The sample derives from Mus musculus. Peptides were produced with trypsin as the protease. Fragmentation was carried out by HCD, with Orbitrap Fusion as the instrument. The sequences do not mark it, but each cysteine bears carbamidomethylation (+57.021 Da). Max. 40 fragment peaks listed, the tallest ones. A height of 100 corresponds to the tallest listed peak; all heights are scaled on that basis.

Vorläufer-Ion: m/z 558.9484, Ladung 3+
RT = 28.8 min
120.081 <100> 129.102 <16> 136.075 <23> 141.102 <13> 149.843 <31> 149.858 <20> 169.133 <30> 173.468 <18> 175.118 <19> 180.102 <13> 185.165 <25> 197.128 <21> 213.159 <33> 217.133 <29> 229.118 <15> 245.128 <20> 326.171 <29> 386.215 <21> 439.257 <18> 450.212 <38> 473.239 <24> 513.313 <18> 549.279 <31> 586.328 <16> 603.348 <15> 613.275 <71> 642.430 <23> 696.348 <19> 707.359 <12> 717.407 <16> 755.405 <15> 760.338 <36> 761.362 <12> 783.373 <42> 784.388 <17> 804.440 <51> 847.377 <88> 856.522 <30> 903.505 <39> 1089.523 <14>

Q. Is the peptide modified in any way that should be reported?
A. Yes. Present: a diglycine remnant of ubiquitin on K6 and oxidation on M10.

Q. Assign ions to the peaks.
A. 120.081 -> F immonium | 847.377 -> y_6 | 613.275 -> y_4 | 783.373 -> y_6-CH4SO | 450.212 -> y_3 | 760.338 -> y_5 | 549.279 -> y_4-CH4SO | 169.133 -> int. PV-CO | 326.171 -> int. PVE | 217.133 -> a_2 | 473.239 -> b_4 | 136.075 -> Y immonium | 197.128 -> int. PV | 386.215 -> y_3-CH4SO | 245.128 -> b_2 | 175.118 -> y_1 | 696.348 -> y_5-CH4SO | 439.257 -> int. PVEI | 586.328 -> b_5 | 229.118 -> int. VE

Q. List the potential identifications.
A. FPVEIK(gg)SFYM(ox)QR (high)

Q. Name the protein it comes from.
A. Asparagine--tRNA ligase, cytoplasmic (Nars1, Q8BP47), residues 451 to 462.

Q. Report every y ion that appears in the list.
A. y1, y3, y4, y5 and y6.

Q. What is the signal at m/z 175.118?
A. What appears at m/z 175.118 is y_1, namely the last residue (R), charge 1+.

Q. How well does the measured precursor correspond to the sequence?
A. The computed m/z is 558.9485; the error is therefore -0.1 ppm.